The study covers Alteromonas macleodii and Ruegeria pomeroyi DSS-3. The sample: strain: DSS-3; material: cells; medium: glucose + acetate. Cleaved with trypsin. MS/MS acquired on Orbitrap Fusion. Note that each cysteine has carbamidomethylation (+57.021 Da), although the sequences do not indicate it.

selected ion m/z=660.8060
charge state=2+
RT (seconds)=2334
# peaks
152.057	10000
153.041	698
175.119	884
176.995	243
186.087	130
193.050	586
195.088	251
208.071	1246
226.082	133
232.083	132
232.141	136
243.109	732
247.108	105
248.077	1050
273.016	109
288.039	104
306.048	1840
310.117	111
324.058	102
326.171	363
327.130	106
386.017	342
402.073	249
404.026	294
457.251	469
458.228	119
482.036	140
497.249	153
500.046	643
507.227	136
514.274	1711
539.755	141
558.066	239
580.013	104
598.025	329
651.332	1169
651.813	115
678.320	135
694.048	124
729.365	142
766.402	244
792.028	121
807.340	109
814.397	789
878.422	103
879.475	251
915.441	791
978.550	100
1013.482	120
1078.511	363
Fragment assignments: y1 +R = 175.119, y4 +PGQ = 457.251, y5 +G = 514.274, y6 +H = 651.332, y6++ = 326.171, y7 +Y = 814.397, y8 +T = 915.441, y8++ = 458.228, y9 +Y = 1078.511, y9++ = 539.755, b3 +GGQ = 243.109, b5 +YT = 507.227, b7 +YH = 807.340, y5-NH3 = 497.249, b3-NH3 = 226.082
Rank 1: GGQYTYHGPGQR, probability 99%
Molecular formula: C57H81N19O18
Share of listed intensity explained: 28%
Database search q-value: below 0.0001